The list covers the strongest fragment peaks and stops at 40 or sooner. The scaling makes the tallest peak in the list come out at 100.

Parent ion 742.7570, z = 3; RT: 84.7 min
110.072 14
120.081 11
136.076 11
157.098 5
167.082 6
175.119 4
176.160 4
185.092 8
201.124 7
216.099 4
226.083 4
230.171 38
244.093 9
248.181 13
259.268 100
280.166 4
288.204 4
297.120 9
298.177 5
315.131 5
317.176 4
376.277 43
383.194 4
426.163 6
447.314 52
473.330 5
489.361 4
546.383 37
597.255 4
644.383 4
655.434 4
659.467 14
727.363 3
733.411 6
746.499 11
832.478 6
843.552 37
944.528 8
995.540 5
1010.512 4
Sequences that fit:
#1 EANELGILAGVTTNPSLVAK(tmt) - 85%
Modified residues: a TMT 6/10/11-plex tag on K20 | Calculated monoisotopic mass: 2225.2470 Da | Precursor error: +1.0 ppm | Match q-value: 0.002 | Protein's organism: Bacillus subtilis | Residues whose order the peaks leave open: E1-N3, E4-I7, L8-N14
Labelled peaks:
| m/z | ion |
|---|---|
| 157.098 | internal GV |
| 167.082 | internal PS-18 |
| 185.092 | internal PS |
| 201.124 | internal VT |
| 216.099 | internal TN |
| 226.083 | internal NE-18 |
| 230.171 | cleaved tag |
| 244.093 | internal NE |
| 280.166 | internal PSL-18 |
| 297.120 | b3-18 |
| 298.177 | internal PSL |
| 315.131 | b3 |
| 376.277 | y1 |
| 426.163 | b4-18 |
| 447.314 | y2 |
| 546.383 | y3 |
| 597.255 | b6-17 |
| 659.467 | y4 |
| 727.363 | b7 |
| 746.499 | y5 |
| 843.552 | y6 |

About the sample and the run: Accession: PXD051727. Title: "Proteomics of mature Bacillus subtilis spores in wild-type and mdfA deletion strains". The origin of the sample is Bacillus subtilis PY79. The sample: strain: PY79; material: mature spores; extract: high pH reversed-phase peptide fraction; fraction: 4. Enzyme: trypsin. MS/MS acquired on Orbitrap Fusion.